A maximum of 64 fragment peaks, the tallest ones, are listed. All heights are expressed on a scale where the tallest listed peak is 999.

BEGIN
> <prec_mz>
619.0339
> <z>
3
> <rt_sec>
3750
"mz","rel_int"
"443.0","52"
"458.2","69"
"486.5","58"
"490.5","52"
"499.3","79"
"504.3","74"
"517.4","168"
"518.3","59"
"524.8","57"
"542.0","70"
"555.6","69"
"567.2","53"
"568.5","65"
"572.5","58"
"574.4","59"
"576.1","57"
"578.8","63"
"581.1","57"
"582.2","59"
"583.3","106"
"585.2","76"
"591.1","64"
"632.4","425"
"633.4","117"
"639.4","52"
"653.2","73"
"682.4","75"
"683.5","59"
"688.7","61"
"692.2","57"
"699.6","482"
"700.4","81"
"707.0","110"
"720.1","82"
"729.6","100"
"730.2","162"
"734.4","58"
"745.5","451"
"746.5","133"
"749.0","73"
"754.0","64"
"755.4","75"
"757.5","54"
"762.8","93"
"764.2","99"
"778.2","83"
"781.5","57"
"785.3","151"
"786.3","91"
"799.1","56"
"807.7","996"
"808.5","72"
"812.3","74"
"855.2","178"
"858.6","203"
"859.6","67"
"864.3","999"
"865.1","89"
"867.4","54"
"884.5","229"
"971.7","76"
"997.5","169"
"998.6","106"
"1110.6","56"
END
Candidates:
#1 KLSEPTEVLILDITRK [99%]
Modifications: none; Chemical formula: C83H147N21O26; Mass error: -1.5 ppm; Backbone bonds with an ion: 10 of 15; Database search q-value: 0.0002; Taxon: Gallus gallus; Measured neutral mass: 1854.080 Da; Residues whose order the peaks leave open: P5-E7, I13-K16
Peak assignments: 458.2 is b4; 486.5 is y8^2; 517.4 is y4; 518.3 is y4 M+1; 632.4 is y5; 633.4 is y5 M+1; 699.6 is y12^2; 745.5 is y6; 746.5 is y6 M+1; 764.2 is y13^2; 785.3 is b7; 786.3 is b7 M+1; 807.7 is y14^2; 855.2 is b15^2 or y15-H2O^2; 858.6 is y7; 859.6 is y7 M+1; 864.3 is y15^2; 884.5 is b8; 971.7 is y8; 997.5 is b9; 998.6 is b9 M+1; 1110.6 is b10

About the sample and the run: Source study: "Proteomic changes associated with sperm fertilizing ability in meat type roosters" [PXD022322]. Taxon: Gallus gallus. The sample: material: spermatozoa. Proteolysis: trypsin. Spectra from LTQ Orbitrap Velos. Fragments were measured at unit resolution, so match them within 0.5 m/z.